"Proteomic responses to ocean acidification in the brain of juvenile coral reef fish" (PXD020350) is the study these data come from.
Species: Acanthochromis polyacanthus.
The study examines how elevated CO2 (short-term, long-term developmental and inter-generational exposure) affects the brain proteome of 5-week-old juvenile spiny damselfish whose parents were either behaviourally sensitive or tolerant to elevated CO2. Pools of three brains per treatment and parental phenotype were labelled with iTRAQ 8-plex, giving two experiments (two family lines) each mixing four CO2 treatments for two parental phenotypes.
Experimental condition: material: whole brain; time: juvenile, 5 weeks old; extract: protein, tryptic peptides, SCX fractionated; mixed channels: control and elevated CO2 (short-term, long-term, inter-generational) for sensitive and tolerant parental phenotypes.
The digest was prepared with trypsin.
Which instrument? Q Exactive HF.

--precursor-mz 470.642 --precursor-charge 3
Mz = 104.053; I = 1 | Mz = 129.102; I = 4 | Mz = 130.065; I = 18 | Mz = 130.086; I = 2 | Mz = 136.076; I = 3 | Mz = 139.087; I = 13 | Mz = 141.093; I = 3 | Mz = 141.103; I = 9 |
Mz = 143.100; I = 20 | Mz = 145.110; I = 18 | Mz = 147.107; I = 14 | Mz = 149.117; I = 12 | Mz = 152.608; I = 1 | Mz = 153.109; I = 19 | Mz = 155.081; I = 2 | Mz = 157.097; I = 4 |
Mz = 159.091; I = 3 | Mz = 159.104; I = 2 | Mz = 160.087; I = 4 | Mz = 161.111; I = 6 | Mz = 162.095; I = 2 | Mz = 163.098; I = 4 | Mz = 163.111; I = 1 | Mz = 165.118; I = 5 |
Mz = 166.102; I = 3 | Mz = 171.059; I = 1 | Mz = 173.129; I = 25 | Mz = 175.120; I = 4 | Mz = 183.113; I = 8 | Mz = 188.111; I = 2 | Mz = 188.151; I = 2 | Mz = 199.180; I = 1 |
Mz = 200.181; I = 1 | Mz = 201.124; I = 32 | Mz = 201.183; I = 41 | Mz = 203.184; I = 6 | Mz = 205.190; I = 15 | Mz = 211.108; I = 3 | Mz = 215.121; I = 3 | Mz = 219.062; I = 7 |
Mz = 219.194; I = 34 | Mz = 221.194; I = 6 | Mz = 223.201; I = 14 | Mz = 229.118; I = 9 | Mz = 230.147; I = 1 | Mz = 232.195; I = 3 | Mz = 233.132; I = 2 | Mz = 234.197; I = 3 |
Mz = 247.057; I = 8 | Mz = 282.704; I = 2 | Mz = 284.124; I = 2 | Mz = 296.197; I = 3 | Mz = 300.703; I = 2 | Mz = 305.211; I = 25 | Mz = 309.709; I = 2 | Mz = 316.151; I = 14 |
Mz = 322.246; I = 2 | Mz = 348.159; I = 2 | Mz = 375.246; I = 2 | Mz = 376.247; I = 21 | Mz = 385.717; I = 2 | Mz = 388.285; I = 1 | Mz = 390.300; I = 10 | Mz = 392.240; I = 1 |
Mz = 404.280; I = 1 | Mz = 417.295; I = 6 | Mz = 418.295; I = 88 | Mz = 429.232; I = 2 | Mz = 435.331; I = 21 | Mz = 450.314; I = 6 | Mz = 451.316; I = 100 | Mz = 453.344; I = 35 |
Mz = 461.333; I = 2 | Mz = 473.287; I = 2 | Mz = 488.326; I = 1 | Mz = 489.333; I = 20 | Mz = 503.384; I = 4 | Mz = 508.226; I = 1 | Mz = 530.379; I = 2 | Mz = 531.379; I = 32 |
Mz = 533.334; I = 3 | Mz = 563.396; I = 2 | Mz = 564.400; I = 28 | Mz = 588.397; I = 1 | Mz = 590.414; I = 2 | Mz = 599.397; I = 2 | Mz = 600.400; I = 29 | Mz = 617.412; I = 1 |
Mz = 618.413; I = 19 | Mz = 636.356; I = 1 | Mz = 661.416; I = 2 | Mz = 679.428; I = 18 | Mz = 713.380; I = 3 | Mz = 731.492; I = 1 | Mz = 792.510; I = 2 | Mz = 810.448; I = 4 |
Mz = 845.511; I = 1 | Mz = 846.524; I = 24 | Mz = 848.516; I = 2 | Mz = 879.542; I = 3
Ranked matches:
* (+304.21)-LISLDIK(+304.21)	fairly confident
Molecular formula: C51[13C]14H116N14[15N]2O17 | Matched intensity: 42% | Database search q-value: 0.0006 | Stretches of unproven order: none
Ion assignments: {"y1": 451.316, "b1": 418.295, "b2": 531.379, "b3-H2O": 600.400, "y2": 564.400, "tag ion": 305.211, "b5": 846.524, "b3": 618.413, "y3": 679.428, "int SLD": 316.151, "a1": 390.300, "a2": 503.384, "y5": 879.542, "y3-H2O": 661.416, "int ISLD": 429.232, "y2^2": 282.704, "a3": 590.414, "y4": 792.510, "b4": 731.492}